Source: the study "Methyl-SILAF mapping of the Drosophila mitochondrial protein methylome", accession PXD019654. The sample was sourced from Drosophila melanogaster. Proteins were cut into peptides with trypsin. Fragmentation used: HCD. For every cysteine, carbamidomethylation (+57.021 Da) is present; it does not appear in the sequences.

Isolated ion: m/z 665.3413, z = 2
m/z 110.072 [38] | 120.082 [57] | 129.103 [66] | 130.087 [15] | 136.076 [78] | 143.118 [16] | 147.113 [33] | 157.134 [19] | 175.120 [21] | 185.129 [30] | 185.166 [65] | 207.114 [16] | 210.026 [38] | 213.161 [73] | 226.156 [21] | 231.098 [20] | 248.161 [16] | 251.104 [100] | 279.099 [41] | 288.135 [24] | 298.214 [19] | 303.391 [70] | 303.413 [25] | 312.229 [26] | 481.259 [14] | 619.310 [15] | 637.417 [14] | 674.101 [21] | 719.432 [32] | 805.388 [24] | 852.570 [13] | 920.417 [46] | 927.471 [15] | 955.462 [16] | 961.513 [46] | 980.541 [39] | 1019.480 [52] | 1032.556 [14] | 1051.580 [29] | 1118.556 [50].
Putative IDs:
1. DYAGGFSSALITK, 0.90
PTMs: none; Molecular formula: C60H92N14O20; Calculated monoisotopic mass: 1328.6612 Da; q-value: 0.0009; Observed mass: 1328.668 Da
Peak identities: y1 at 147.11, y2 at 248.16, y7 at 719.43, y10 at 980.54, y11 at 1051.58, b2 at 279.10, y1-H2O at 129.10, y1-NH3 at 130.09, a2 at 251.10, internal ALI at 298.21, Imm-F at 120.08, Imm-Y at 136.08
Probably mixed in: VIVVDWDANATK [z=2] - b2 at 213.16, b3 at 312.23, y6 at 619.31, y7 at 805.39, y8 at 920.42, y9 at 1019.48, y10 at 1118.56